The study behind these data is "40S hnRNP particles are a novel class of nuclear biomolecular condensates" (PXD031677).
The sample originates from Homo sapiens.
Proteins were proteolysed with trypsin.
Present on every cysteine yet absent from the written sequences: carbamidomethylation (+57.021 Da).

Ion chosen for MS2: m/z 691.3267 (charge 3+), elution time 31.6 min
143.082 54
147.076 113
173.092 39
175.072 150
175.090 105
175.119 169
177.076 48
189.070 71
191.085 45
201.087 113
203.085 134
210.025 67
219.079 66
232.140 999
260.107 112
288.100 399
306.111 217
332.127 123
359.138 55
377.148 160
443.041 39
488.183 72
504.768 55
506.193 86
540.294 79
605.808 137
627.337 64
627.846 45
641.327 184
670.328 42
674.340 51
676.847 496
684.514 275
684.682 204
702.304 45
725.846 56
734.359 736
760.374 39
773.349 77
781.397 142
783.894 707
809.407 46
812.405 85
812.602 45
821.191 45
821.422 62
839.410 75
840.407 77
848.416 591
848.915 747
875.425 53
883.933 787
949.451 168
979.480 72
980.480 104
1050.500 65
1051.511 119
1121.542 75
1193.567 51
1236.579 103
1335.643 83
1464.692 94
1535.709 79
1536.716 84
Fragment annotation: 175.119 = y1, 232.140 = y2, 781.397 = y7, 504.768 = y9^2, 540.294 = y10^2, 605.808 = y11^2, 641.327 = y12^2, 676.847 = y13^2, 734.359 = y14^2, 783.894 = y15^2, 848.416 = y16^2, 883.933 = y17^2, 949.451 = y18^2, 175.072 = b2, 306.111 = b3, 377.148 = b4, 506.193 = b5, 725.846 = y14-NH3^2, 839.410 = y16-H2O^2, 875.425 = y17-NH3^2, 288.100 = b3-H2O, 359.138 = b4-H2O, 488.183 = b5-H2O, 147.076 = a2, 143.082 = AA internal, 173.092 = AE-CO internal, 175.090 = MA-CO internal, 191.085 = SM-CO internal, 201.087 = AE internal, 203.085 = MA internal, 219.079 = SM internal, 332.127 = MAE internal, 848.915 = y16^2 M+1
Best candidate: SSMAEVDAAMAARPHSIDGR
Confidence: 0.99
Share of listed intensity explained: 77%
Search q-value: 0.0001
Source protein: Heterogeneous nuclear ribonucleoproteins A2/B1 (HNRNPA2B1, P22626)
Residues whose order the peaks leave open: A12-R13, P14-D18